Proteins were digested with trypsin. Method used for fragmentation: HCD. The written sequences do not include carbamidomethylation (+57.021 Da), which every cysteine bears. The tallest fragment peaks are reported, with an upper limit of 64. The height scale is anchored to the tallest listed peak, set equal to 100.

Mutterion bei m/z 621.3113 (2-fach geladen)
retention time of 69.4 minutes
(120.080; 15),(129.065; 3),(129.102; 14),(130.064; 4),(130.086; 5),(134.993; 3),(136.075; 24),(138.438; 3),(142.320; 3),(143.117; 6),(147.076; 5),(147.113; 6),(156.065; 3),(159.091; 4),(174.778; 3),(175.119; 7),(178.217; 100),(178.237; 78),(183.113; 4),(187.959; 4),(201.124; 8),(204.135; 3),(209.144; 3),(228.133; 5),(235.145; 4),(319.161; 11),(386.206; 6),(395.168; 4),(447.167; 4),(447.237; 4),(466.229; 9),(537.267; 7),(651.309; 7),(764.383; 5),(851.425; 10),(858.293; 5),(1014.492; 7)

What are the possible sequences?
GAVYSLNAFN(deam)GK, very strong

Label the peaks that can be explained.
imm F (120.08), b2 (129.07), y1-H2O (129.10), y1-NH3 (130.09), imm Y (136.08), y1 (147.11), y2 (204.14), b3 (228.13), y3 (319.16), SLNA internal (386.21), y4 (466.23), y5 (537.27), y6 (651.31), y7 (764.38), y8 (851.43), y9 (1014.49)